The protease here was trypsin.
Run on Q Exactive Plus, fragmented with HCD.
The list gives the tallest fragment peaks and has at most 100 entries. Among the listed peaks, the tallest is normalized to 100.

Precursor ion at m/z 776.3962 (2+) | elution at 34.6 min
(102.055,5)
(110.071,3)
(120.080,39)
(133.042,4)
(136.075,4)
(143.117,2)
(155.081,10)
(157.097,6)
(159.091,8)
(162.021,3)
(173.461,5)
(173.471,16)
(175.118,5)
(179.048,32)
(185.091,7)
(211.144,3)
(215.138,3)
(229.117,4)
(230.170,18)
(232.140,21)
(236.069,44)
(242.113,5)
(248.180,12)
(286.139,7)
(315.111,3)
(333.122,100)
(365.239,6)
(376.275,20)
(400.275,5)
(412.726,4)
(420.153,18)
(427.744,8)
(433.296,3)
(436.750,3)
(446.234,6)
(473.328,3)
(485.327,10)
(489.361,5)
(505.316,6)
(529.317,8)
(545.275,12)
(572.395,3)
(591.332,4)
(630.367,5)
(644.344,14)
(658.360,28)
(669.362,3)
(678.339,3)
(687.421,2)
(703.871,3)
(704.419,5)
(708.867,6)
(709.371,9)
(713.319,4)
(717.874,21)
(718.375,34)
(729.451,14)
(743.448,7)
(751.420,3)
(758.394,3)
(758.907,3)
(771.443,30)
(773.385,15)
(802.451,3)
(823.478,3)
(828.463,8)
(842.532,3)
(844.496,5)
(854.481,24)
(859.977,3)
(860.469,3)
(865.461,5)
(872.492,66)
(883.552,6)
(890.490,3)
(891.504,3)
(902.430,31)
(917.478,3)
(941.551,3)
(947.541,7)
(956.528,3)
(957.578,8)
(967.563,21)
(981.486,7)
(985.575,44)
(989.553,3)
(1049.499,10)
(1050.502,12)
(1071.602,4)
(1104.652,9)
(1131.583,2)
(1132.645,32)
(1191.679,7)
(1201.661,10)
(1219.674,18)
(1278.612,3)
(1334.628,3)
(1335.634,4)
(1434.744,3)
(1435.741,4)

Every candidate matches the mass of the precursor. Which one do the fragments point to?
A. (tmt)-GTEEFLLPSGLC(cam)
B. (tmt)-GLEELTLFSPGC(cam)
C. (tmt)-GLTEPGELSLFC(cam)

B fits best.

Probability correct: 99%
Peaks accounted for:
102.06,E immonium
120.08,F immonium
133.04,C(cam) immonium
155.08,internal-PG
157.10,internal-SP-CO
179.05,y1
185.09,internal-SP
215.14,internal-LT
230.17,tag ion
236.07,y2
242.11,internal-SPG
315.11,y3-H2O
333.12,y3
400.28,b2
420.15,y4
529.32,b3
630.37,a4
658.36,b4
743.45,a5
771.44,b5
844.50,a6
854.48,b6-H2O
872.49,b6
957.58,a7
967.56,b7-H2O
985.58,b7
1104.65,a8
1132.65,b8
1191.68,a9
1201.66,b9-H2O
1219.67,b9